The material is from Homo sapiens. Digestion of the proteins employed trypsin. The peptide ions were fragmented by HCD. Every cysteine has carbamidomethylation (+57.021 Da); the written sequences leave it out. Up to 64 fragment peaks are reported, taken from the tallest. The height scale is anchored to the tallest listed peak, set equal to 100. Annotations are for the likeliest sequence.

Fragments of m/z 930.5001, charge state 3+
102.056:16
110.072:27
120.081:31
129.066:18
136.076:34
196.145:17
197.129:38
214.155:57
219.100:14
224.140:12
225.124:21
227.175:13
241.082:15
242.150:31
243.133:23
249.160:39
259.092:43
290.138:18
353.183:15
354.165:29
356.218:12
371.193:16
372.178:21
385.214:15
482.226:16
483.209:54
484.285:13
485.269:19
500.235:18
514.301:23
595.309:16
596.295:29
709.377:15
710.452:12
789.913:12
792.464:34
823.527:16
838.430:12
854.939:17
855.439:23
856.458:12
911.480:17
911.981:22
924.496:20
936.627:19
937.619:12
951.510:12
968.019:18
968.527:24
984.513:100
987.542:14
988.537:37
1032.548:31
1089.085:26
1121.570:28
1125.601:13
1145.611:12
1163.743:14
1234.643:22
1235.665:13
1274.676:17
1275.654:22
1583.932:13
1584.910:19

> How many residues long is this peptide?
25 residues.

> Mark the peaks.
{"514.30": "y5", "984.51": "y10", "1121.57": "y11 +H", "1234.64": "y12 +L", "854.94": "y16²⁺", "911.48": "y17²⁺ +L", "968.02": "y18²⁺ +L", "1032.55": "y19²⁺ +E", "1089.09": "y20²⁺ +L", "1145.61": "y21²⁺ +L", "1274.68": "y23²⁺ +EE", "242.15": "b2 +QI", "371.19": "b3 +E", "500.24": "b4 +E", "855.44": "b7 +LLE", "968.53": "b8 +L", "224.14": "b2-H2O", "225.12": "b2-NH3", "353.18": "b3-H2O", "354.17": "b3-NH3", "482.23": "b4-H2O", "483.21": "b4-NH3", "595.31": "b5-H2O", "596.30": "b5-NH3", "709.38": "b6-NH3", "838.43": "b7-NH3", "951.51": "b8-NH3", "214.16": "a2", "924.50": "parent-H2O³⁺", "227.18": "int LL", "241.08": "int EE-H2O", "243.13": "int IE", "259.09": "int EE", "356.22": "int ELL", "372.18": "int IEE", "102.06": "immonium E", "110.07": "immonium H", "911.98": "y17²⁺ iso1"}

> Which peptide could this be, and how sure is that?
QIEELLELLMTEILHPSSQAPNGVK (0.99)